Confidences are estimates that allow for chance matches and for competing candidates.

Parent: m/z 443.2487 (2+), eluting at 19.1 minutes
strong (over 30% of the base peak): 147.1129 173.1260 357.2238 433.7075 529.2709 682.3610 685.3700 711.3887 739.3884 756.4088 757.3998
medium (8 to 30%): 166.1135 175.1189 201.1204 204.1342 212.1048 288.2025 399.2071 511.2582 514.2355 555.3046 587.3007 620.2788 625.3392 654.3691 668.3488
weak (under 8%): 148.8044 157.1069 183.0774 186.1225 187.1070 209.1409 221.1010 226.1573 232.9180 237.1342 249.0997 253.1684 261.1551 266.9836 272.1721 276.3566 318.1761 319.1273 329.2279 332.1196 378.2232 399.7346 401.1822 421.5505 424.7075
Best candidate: SLRPGGGGGK - firm
Modifications: none | Share of listed intensity explained: 62% | Cleavages seen: 7 of 9 | Precursor neutral mass: 884.483 Da | Peptide ends: one end was not made by the enzyme | Residues whose order the peaks leave open: P4-G6
Peaks accounted for: 147.1129: y1, 173.1260: a2, 186.1225: y2-H2O, 187.1070: y2-NH3, 201.1204: b2, 204.1342: y2, 261.1551: y3, 318.1761: y4, 329.2279: a3, 357.2238: b3, 399.7346: y9++, 529.2709: y7, 625.3392: b7, 654.3691: a8, 668.3488: y8-NH3, 682.3610: b8, 685.3700: y8, 711.3887: a9, 739.3884: b9

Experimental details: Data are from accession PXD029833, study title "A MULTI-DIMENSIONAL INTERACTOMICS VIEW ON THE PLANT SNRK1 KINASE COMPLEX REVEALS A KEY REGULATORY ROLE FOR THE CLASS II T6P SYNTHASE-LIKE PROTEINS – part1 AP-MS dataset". The sample was taken from Arabidopsis thaliana. Protein cleavage by trypsin.